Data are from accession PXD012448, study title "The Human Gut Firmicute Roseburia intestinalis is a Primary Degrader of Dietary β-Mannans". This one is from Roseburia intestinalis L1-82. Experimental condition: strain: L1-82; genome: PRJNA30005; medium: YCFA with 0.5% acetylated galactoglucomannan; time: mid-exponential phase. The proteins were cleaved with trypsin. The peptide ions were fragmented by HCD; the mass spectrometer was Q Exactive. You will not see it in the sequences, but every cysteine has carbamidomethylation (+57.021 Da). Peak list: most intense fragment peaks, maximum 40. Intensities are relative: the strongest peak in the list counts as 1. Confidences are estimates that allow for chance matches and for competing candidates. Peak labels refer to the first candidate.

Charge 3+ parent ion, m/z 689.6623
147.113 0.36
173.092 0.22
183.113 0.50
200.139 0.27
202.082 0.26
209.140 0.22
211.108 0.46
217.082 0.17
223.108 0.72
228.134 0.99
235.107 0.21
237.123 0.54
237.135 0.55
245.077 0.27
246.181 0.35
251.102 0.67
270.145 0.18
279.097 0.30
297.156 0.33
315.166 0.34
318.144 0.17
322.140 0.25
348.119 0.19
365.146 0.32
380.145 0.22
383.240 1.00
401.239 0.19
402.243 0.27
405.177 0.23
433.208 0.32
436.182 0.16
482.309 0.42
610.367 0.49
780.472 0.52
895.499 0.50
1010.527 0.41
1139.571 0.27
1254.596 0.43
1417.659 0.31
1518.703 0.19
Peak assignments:
- y1, 147.113
- y2, 246.181
- y3, 383.240
- y4, 482.309
- y5, 610.367
- y7, 780.472
- y8, 895.499
- y9, 1010.527
- y10, 1139.571
- y11, 1254.596
- y12, 1417.659
- y13, 1518.703
- b2, 228.134
- b3, 315.166
- b2-NH3, 211.108
- b3-H2O, 297.156
- a2, 200.139
- internal-AT, 173.092
- internal-NS, 202.082
- internal-VH-CO, 209.140
- internal-DE-CO, 217.082
- internal-SY-CO, 223.108
- internal-YA, 235.107
- internal-VH, 237.135
- internal-DE, 245.077
- internal-SY, 251.102
- internal-YD, 279.097
- internal-SYA, 322.140
- internal-NSY, 365.146
- internal-TYD, 380.145
- internal-NSYA, 436.182
Sequence: INSYATYDEDDGIQVHVK
Reliability: 0.99
Modified residues: none
Molecular formula: C90H135N23O33
Monoisotopic mass: 2065.9593 Da
Matched intensity: 83%
Bonds covered: 14 of 17
From protein: Uncharacterized protein (RIL182_01434, C7GGY8)
Residues: 70-87
Species: Roseburia intestinalis
Stretches of unproven order: I1-N2, Y4-A5, G12-I13